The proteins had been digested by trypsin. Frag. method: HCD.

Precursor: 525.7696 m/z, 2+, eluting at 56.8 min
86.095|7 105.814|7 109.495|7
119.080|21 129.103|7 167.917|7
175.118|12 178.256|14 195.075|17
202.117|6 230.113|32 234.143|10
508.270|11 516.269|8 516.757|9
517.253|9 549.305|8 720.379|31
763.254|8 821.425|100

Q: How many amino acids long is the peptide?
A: 9 residues.

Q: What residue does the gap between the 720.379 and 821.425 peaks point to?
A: Observed 101.046, residue mass 101.048, matched to threonine (T).

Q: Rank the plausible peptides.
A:
  TQTGNFQVR	firm, 99%

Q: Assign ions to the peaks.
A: y1 = 175.12, a2 = 202.12, b2 = 230.11, precursor-18^2 = 516.76, precursor-17^2 = 517.25, y4 = 549.31, y6 = 720.38, y7 = 821.43

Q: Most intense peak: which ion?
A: Assignment for m/z 821.425: y7, i.e. the last 7 residues (TGNFQVR), charge 1+.

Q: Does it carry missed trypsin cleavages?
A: No missed sites.

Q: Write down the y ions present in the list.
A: y1, y4, y6 and y7.

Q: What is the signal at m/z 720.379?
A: m/z 720.379 is labelled y6, which refers to the last 6 residues (GNFQVR), charge 1+.